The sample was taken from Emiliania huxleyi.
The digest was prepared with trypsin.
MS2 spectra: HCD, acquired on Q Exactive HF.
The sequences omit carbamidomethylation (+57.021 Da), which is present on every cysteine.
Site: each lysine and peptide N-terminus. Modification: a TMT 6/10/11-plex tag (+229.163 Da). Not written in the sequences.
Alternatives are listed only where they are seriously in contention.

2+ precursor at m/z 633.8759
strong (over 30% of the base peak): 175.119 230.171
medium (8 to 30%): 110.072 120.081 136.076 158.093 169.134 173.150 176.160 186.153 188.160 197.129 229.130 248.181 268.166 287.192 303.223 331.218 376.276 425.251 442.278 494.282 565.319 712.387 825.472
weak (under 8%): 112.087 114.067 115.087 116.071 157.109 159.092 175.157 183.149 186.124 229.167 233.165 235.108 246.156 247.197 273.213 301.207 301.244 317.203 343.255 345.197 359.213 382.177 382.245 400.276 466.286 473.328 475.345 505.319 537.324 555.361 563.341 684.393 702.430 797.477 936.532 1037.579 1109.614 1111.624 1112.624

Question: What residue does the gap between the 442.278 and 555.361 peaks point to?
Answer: The residue matching the gap of 113.083 is leucine or isoleucine (L/I), residue mass 113.084.

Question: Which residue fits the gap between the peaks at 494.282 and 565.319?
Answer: A residue mass of 71.037, that of alanine (A), matches the observed gap of 71.037.

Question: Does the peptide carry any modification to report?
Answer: Modifications to report: none.

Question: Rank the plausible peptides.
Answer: TYAFLPVAR (prob. 0.99)

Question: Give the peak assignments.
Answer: imm. R-NH3 at 112.087, imm. F at 120.081, imm. Y at 136.076, y1-H2O at 157.109, y1-NH3 at 158.093, int PV-CO at 169.134, y1 at 175.119, int PV at 197.129, y2-NH3 at 229.130, tag ion at 230.171, int YA at 235.108, y2 at 246.156, int PVA at 268.166, a1 at 303.223, b1 at 331.218, int YAF at 382.177, y4-NH3 at 425.251, y4 at 442.278, a2 at 466.286, b2 at 494.282, a3 at 537.324, y5 at 555.361, b3 at 565.319, a4 at 684.393, y6 at 702.430, b4 at 712.387, a5 at 797.477, b5 at 825.472, y8 at 936.532

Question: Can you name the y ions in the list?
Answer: y1, y2, y4, y5, y6 and y8.

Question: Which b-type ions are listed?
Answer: b1, b2, b3, b4 and b5.

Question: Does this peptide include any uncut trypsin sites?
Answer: It has none.

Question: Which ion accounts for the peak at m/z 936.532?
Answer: Peak at m/z 936.532, assigned y8: the last 8 residues (YAFLPVAR), charge 1+.